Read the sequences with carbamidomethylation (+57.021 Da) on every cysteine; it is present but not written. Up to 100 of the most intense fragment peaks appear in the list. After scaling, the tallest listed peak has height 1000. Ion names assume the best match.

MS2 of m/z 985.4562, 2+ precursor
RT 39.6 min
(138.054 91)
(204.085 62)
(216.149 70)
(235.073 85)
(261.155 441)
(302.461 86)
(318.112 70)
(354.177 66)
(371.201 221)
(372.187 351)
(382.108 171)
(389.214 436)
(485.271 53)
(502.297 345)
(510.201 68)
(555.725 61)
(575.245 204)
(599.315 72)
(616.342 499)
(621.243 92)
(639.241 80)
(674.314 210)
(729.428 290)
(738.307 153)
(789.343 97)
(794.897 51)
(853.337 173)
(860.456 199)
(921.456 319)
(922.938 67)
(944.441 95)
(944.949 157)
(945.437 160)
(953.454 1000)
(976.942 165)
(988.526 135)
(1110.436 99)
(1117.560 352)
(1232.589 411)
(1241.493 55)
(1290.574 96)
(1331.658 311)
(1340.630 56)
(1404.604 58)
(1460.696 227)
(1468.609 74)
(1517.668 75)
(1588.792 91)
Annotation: {"261.155": "y2", "389.214": "y3", "502.297": "y4", "616.342": "y5", "729.428": "y6", "860.456": "y7", "988.526": "y8", "1117.560": "y9", "1232.589": "y10", "1331.658": "y11", "1460.696": "y12", "1588.792": "y13", "794.897": "y13^2+", "235.073": "b2", "382.108": "b3", "510.201": "b4", "639.241": "b5", "738.307": "b6", "853.337": "b7", "1110.436": "b9", "555.725": "b9^2+", "1241.493": "b10", "621.243": "b10^2+", "1468.609": "b12", "371.201": "y3-H2O", "372.187": "y3-NH3", "485.271": "y4-NH3", "599.315": "y5-NH3", "318.112": "b3-CH4SO", "575.245": "b5-CH4SO", "674.314": "b6-CH4SO", "789.343": "b7-CH4SO", "1404.604": "b12-CH4SO", "953.454": "prec-CH4SO^2+", "976.942": "prec-NH3^2+"}
Best hit: M[Oxidation]SM[Oxidation]KEVDEQMLNIQNK (almost certain)
Theoretical neutral mass: 1968.8955 Da; Precursor mass error: +1.2 ppm; Share of listed intensity explained: 84%; Observed mass: 1968.898 Da; Residues whose order the peaks leave open: M1-S2, N15-K16

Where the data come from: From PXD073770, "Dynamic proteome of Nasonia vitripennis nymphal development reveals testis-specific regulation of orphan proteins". Sample from Nasonia vitripennis. The digestion used trypsin. MS used: Q Exactive HF.